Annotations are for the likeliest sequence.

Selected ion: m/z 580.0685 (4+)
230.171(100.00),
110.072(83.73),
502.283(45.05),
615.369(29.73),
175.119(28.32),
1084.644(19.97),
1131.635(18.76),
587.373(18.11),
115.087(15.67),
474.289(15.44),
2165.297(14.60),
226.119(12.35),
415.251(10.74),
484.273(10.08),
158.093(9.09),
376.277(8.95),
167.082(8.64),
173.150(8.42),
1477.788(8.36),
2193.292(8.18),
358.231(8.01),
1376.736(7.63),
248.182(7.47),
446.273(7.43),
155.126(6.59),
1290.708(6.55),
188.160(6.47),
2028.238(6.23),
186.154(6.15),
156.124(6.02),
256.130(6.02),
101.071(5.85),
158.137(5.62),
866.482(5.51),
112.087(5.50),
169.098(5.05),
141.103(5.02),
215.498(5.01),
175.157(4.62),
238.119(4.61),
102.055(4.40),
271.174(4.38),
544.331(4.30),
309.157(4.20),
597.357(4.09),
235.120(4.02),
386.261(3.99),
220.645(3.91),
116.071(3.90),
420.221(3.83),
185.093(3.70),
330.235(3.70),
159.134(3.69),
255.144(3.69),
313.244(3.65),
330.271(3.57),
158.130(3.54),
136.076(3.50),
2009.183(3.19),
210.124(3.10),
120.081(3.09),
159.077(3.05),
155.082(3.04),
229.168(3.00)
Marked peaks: 175.119 y1 +R, 420.221 y4 +TSG, 1131.635 y8, 1376.736 y11 +SSA, 1477.788 y12 +T, 358.231 b1 +(tmt)-Q, 415.251 b2 +G, 502.283 b3 +S, 615.369 b4 +L, 158.093 y1-NH3, 484.273 b3-H2O, 597.357 b4-H2O, 330.235 a1, 474.289 a3, 587.373 a4, 238.119 internal-SAP-H2O, 256.130 internal-SAP, 101.071 imm. Q, 102.055 imm. E, 112.087 imm. R-NH3, 230.171 tag ion
Peptide: (tmt)-QGSLPQTSSAPK(tmt)QETSGR (0.99)
Calculated monoisotopic mass: 2316.2439 Da
Precursor mass error: +0.4 ppm
Cleavages seen: 9 of 17
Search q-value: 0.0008
From protein: Zinc finger protein 777 (ZNF777, Q9ULD5)
Residues: 53-70
Stretches of unproven order: P5-Q6, S8-A10, P11-E14, T15-G17

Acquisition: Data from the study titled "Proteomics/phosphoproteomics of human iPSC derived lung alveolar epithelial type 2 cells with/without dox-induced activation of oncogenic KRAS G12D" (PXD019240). Sampled organism(s): Homo sapiens. The digest was prepared with trypsin. Measurements were performed with Q Exactive HF-X as the instrument. Peaks come from MaxQuant's processed lists, in which most multiply charged fragments are given as 1+.